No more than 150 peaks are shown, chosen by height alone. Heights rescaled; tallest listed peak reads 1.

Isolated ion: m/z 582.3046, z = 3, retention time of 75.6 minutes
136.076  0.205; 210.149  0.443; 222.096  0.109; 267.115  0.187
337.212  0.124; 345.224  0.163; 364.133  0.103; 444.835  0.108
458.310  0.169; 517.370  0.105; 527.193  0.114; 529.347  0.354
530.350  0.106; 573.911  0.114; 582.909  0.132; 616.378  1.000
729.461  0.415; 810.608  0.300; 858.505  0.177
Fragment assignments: imm(Y) 136.08 | a2 267.12 | y3 345.22 | b3-H2O 364.13 | y4 458.31 | b4-H2O 527.19 | y5 529.35 | y5 isotope 530.35 | y6 616.38 | y7 729.46 | y8 858.51
Peptide call: MYSYITQELSALVAR
Estimated confidence: 90%
Other candidates: -
Monoisotopic mass: 1743.8866 Da | Explained intensity: 68% | Cleavages seen: 6 of 14 | Source protein: S-formylglutathione hydrolase (BruAb1_0124, Q57FP4) | Neutral mass: 1743.892 Da | Order not shown by the fragments: M1-Q7, V13-R15

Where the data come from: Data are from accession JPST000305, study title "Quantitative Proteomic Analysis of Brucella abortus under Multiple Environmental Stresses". Source species: Brucella abortus. Sample details: strain: 104-M; material: cells. Digestion of the proteins employed trypsin. Instrument | Q Exactive.